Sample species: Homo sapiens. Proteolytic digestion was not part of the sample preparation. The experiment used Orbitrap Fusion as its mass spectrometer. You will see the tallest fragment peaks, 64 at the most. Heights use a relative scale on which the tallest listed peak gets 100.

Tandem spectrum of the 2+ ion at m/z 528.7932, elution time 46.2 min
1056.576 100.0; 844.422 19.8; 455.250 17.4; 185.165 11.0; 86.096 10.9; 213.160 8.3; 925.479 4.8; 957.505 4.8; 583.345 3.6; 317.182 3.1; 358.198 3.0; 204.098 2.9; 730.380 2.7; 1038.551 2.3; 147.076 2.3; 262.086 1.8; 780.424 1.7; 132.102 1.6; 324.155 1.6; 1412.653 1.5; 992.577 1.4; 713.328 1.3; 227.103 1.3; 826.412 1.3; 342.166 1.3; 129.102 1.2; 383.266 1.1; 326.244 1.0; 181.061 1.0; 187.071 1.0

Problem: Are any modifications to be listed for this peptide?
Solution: Yes, this peptide carries oxidation on M4.

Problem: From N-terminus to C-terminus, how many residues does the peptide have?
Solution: Residues: 9.

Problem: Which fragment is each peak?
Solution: immonium L/I 86.10, y1 132.10, a2 185.17, b2 213.16, internal PE 227.10, internal NM[Oxidation] 262.09, internal PPE 324.16, y3 358.20, y4 455.25, y5 583.35, y6 730.38, y7-CH4SO 780.42, y7-H2O 826.41, y7 844.42, b8 925.48, y8 957.51, prec 1056.58

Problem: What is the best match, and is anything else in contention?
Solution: VLNM[Oxidation]KPPEI
Conf.: near certain

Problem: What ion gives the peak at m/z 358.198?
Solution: m/z 358.198, ion y3, the last 3 residues (PEI), charge 1+.

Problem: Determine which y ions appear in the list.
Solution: y1, y3, y4, y5, y6, y7 and y8.

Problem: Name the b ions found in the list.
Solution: b2 and b8.

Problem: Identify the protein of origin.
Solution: Structural maintenance of chromosomes protein 2 (SMC2, O95347), residues 153 to 161.